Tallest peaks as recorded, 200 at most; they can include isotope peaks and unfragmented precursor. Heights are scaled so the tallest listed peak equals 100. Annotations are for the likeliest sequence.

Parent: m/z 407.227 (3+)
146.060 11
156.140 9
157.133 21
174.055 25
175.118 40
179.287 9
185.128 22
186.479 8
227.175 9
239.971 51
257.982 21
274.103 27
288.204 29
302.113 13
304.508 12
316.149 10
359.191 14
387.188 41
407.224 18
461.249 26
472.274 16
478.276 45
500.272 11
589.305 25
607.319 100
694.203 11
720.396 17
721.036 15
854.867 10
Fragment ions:
| m/z | ion |
|---|---|
| 157.13 | a2 |
| 175.12 | y1 |
| 185.13 | b2 |
| 227.18 | int LL |
| 274.10 | int ASD |
| 288.20 | y2 |
| 316.15 | int SDL |
| 359.19 | a4 |
| 387.19 | b4 |
| 407.22 | prec³⁺ |
| 461.25 | y3-NH3 |
| 472.27 | a5 |
| 478.28 | y3 |
| 500.27 | b5 |
| 589.31 | y4-H2O |
| 607.32 | y4 |
| 720.40 | y5 |
Top candidate: LASDLLEW[Trp->Kynurenin]IR (very likely)
Modifications: oxidation to kynurenine on W8
Chemical formula: C55H90N14O17
Monoisotopic mass: 1218.6608 Da
Order not fixed by the main ion series: L1-A2, S3-D4

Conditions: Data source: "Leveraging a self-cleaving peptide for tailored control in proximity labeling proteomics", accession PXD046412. The sample comes from Homo sapiens. Sample conditions: material: cells; extract: streptavidin pull-down of biotinylated proteins. The sample was digested using trypsin. Data acquired on Q Exactive HF. Note that fragments of known charge are reported as if singly charged.